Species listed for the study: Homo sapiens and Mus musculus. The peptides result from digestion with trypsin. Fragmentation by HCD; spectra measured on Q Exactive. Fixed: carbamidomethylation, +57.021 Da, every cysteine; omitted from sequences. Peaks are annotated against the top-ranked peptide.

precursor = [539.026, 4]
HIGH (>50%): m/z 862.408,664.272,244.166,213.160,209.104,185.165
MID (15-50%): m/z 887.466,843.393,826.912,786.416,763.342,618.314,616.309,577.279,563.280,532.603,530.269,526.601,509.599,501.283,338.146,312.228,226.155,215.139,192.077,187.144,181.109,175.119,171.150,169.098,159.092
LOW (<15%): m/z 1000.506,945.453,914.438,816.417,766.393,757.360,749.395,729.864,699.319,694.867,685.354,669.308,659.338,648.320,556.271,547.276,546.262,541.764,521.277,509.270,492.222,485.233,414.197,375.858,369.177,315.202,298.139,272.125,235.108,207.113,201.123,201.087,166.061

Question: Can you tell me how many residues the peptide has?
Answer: It has 19 residues.

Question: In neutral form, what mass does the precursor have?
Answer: 2152.075 Da; that is (m/z − 1.00728) times 4.

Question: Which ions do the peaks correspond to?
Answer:
244.166,y2 +PK
315.202,y3 +A
501.283,y4 +W
616.309,y5 +D
786.416,y7 +GI
887.466,y8 +T
209.104,b2 +AH
338.146,b3 +E
577.279,b10^2+
826.912,b15^2+
226.155,y2-H2O
181.109,a2
159.092,imm. W

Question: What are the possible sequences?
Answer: AHELKEHNGHITGIDWAPK (confidence 0.99)

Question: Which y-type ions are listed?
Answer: y2, y3, y4, y5, y7 and y8.

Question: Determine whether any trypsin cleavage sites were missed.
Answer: Yes: after K5 (1 in all).